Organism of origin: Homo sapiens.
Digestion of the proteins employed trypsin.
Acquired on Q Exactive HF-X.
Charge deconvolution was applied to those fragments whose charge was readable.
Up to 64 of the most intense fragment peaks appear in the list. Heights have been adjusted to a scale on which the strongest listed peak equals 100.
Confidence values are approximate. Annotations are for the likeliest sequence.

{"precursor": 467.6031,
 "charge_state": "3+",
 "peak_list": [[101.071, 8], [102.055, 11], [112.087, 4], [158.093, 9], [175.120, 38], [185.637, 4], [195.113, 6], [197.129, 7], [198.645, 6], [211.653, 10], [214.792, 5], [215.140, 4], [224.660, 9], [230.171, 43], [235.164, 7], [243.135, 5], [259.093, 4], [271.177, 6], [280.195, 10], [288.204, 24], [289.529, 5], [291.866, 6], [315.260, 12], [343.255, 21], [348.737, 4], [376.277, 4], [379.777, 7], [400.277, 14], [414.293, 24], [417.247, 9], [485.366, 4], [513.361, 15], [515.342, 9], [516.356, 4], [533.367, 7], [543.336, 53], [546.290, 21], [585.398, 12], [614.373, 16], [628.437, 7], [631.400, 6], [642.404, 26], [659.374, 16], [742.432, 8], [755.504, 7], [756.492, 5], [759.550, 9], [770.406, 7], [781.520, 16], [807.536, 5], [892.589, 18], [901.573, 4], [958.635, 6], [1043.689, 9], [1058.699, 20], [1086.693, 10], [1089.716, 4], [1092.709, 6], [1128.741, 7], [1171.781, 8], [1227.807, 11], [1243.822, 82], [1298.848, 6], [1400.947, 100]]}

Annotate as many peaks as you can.
y1: 175.120
y2: 288.204
y3: 417.247
y4: 546.290
y5: 659.374
b1: 343.255
b2: 414.293
b3: 543.336
b4: 614.373
b5: 742.432
y1-17: 158.093
y2-17: 271.177
y6-17: 770.406
a1: 315.260
a3: 515.342
imm Q: 101.071
imm E: 102.055
imm R-17: 112.087
cleaved tag: 230.171

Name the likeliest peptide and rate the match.
(+229.16)-LAEAQIEELR (prob. 0.99)

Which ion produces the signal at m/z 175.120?
You are looking at y1 at m/z 175.120, which corresponds to the last residue (R), charge 1+.